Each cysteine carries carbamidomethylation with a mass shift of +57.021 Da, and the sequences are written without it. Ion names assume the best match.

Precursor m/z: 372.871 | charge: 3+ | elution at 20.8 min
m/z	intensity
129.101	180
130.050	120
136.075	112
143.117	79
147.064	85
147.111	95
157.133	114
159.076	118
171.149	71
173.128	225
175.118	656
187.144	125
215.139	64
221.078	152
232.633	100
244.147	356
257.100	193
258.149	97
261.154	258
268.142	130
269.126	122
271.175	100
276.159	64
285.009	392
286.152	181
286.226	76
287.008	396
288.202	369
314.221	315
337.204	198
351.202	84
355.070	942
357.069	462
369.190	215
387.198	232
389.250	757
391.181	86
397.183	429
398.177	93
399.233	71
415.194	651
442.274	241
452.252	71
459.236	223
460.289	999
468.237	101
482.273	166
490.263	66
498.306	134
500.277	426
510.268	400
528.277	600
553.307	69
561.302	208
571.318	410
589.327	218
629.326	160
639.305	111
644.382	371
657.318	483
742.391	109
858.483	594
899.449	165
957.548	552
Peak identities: 175.118: y1 +R | 288.202: y2 +I | 389.250: y3 +T | 460.289: y4 +A | 589.327: y5 +E | 286.152: b2 +ER | 415.194: b3 +E | 528.277: b4 +L | 657.318: b5 +E | 271.175: y2-NH3 | 442.274: y4-H2O | 571.318: y5-H2O | 268.142: b2-H2O | 269.126: b2-NH3 | 397.183: b3-H2O | 510.268: b4-H2O | 639.305: b5-H2O | 387.198: a3 | 629.326: a5 | 187.144: int TI-CO | 215.139: int TI | 399.233: int REL
Peptide: ERELEATIR, probability 99%
Mods: none; Matched intensity: 46%; Bonds covered: 7 of 8; From protein: Flotillin-1 (Flo1, O61491); Residues: 279-287; Residues the ladder does not order: E1-R2

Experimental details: This one is from Drosophila melanogaster. Affinity purification coupled to mass spectrometry was used to identify proteins associated with four Polycomb Response Element DNA-binding factors (Combgap, Psq, Zeste and Adf1) in Drosophila. Nuclear extracts from S2 cells were immunoprecipitated with polyclonal antibodies against each factor or with non-immune rabbit IgG as a control, each in triplicate. The protein sample was treated with trypsin for digestion. Mass spectrometer used: Orbitrap Fusion Lumos.